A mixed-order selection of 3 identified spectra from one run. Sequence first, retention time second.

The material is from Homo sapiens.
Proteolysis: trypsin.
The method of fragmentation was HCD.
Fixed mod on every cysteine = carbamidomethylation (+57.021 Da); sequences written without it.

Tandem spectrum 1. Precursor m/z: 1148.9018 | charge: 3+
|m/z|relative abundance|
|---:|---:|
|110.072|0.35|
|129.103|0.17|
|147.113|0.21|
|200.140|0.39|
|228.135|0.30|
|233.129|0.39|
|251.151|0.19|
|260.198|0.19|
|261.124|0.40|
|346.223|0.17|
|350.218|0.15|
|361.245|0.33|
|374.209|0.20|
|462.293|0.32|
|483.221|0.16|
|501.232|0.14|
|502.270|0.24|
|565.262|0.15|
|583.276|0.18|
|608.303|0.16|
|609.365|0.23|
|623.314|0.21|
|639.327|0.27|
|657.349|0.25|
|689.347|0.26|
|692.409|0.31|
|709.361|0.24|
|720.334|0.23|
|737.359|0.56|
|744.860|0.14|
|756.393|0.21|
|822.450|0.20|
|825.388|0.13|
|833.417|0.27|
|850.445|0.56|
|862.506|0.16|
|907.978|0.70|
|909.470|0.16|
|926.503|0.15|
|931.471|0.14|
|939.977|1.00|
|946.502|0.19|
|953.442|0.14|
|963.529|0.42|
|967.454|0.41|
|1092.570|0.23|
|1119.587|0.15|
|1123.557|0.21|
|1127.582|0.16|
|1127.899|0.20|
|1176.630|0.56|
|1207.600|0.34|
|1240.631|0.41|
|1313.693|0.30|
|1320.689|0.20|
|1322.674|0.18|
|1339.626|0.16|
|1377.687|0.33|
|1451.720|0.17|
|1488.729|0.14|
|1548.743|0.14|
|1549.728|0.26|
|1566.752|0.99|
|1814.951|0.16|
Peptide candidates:
- NLGSEVHLIEDLMDPYLQHGEQGIM(ox)FTTLK | 99%
Matched peaks: 110.072 -> immonium H | 129.103 -> y1-H2O | 147.113 -> y1 | 200.140 -> a2 | 228.135 -> b2 | 233.129 -> int. PY-CO | 251.151 -> int. HL | 260.198 -> y2 | 261.124 -> int. PY | 350.218 -> int. VHL | 361.245 -> y3 | 374.209 -> int. PYL | 462.293 -> y4 | 483.221 -> b5-H2O | 501.232 -> b5 | 502.270 -> int. PYLQ | 583.276 -> b6-NH3 | 609.365 -> y5 | 639.327 -> int. PYLQH | 657.349 -> y12-CH4SO++ | 689.347 -> y12++ | 709.361 -> a7 | 720.334 -> b7-NH3 | 737.359 -> b7 | 744.860 -> y13-NH3++ | 756.393 -> y6 | 822.450 -> a8 | 833.417 -> b8-NH3 | 850.445 -> b8 | 862.506 -> y8-CH4SO | 907.978 -> y16-CH4SO++ | 909.470 -> y8-NH3 | 926.503 -> y8 | 931.471 -> y16-NH3++ | 939.977 -> y16++ | 946.502 -> b9-NH3 | 963.529 -> b9 | 1092.570 -> b10 | 1176.630 -> y11-CH4SO | 1207.600 -> b11 | 1240.631 -> y11 | 1313.693 -> y12-CH4SO | 1320.689 -> b12 | 1377.687 -> y12 | 1451.720 -> b13 | 1488.729 -> y13-NH3 | 1548.743 -> b14-H2O | 1549.728 -> b14-NH3 | 1566.752 -> b14 | 1814.951 -> y16-CH4SO
Recorded at 60.9 min

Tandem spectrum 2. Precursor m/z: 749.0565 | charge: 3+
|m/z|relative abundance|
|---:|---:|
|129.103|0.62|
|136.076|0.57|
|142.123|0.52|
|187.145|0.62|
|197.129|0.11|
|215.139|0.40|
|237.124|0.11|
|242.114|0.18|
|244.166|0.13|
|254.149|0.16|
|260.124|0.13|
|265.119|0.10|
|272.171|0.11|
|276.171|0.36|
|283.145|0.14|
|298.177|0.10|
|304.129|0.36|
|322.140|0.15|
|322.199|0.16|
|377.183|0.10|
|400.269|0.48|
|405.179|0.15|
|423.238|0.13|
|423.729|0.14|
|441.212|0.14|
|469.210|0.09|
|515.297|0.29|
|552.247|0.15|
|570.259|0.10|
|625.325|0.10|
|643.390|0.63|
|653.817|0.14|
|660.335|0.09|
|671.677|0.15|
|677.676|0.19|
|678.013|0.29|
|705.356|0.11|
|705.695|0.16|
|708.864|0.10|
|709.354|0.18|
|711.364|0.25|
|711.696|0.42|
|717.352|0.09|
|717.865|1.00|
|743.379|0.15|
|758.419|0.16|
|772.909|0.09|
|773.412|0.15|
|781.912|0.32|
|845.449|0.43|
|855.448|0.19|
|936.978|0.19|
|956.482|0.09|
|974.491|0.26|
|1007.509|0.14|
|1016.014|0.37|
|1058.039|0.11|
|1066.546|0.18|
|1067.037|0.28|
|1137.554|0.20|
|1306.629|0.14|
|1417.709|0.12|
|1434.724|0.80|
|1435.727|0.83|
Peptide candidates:
- ITGTYFKPSLYESDKDRPK | 99%
Matched peaks: 129.103 -> y1-H2O | 136.076 -> immonium Y | 187.145 -> a2 | 197.129 -> b2-H2O | 215.139 -> b2 | 237.124 -> int. TY-CO | 242.114 -> int. TGT-H2O | 244.166 -> y2 | 254.149 -> b3-H2O | 260.124 -> int. TGT | 265.119 -> int. TY | 276.171 -> int. FK | 298.177 -> int. PSL | 304.129 -> int. GTY-H2O | 322.140 -> int. GTY | 322.199 -> y5++ | 400.269 -> y3 | 469.210 -> int. GTYF | 515.297 -> y4 | 643.390 -> y5 | 660.335 -> y11-H2O++ | 677.676 -> y17+++ | 678.013 -> y17+++ isotope | 708.864 -> y12-H2O++ | 709.354 -> y12-NH3++ | 711.364 -> y18+++ | 711.696 -> y18+++ isotope | 717.865 -> y12++ | 743.379 -> p-NH3+++ | 758.419 -> y6 | 772.909 -> y13-H2O++ | 773.412 -> y13-H2O++ isotope | 781.912 -> y13++ | 845.449 -> y7 | 855.448 -> y14++ | 936.978 -> y15++ | 956.482 -> y8-H2O | 974.491 -> y8 | 1007.509 -> y17-NH3++ | 1016.014 -> y17++ | 1066.546 -> y18++ | 1137.554 -> y9 | 1417.709 -> y12-NH3 | 1434.724 -> y12 | 1435.727 -> y12 isotope
Recorded at 36.9 min

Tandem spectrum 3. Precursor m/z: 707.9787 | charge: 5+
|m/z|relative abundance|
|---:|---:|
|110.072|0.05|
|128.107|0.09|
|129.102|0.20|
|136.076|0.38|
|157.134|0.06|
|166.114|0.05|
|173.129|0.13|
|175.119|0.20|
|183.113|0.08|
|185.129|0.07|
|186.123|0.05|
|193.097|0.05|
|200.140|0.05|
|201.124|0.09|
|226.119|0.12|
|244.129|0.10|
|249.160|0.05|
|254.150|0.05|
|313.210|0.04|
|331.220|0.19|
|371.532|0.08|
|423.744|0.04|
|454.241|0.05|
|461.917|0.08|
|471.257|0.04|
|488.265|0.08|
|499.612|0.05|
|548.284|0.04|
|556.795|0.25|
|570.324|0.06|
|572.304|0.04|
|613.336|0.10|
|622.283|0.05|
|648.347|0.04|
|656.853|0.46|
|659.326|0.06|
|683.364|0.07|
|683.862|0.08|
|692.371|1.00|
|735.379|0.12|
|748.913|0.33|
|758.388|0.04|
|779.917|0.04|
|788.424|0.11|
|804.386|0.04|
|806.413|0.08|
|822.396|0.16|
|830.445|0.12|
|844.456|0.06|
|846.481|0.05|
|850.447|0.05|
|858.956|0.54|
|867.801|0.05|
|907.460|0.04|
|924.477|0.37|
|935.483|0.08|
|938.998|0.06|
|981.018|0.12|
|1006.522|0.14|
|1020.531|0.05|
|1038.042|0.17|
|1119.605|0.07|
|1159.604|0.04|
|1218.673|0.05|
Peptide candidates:
- VTAGKDSYLALVDKNIMGYIASLHELATTERR | 99%
Matched peaks: 110.072 -> immonium H | 136.076 -> immonium Y | 157.134 -> int. LA-CO | 166.114 -> y2++ | 173.129 -> a2 | 175.119 -> y1 | 183.113 -> b2-H2O | 185.129 -> int. LA | 186.123 -> int. GK | 201.124 -> b2 | 244.129 -> int. KD | 254.150 -> b3-H2O | 313.210 -> y2-H2O | 331.220 -> y2 | 371.532 -> y9+++ | 423.744 -> y7++ | 461.917 -> y12+++ | 471.257 -> int. DKNI | 488.265 -> y8++ | 499.612 -> y13+++ | 548.284 -> y9-NH3++ | 556.795 -> y9++ | 572.304 -> b6 | 613.336 -> y10++ | 656.853 -> y11++ | 683.364 -> y12-H2O++ | 683.862 -> y12-NH3++ | 692.371 -> y12++ | 748.913 -> y13++ | 779.917 -> b15-NH3++ | 788.424 -> b15++ | 804.386 -> b8-H2O | 822.396 -> b8 | 830.445 -> y14++ | 846.481 -> y7 | 850.447 -> y15-NH3++ | 858.956 -> y15++ | 867.801 -> y23+++ | 924.477 -> y16++ | 935.483 -> b9 | 938.998 -> b18++ | 981.018 -> y17++ | 1006.522 -> b10 | 1020.531 -> b19++ | 1038.042 -> y18++ | 1119.605 -> b11 | 1159.604 -> y20++ | 1218.673 -> b12
Recorded at 60.8 min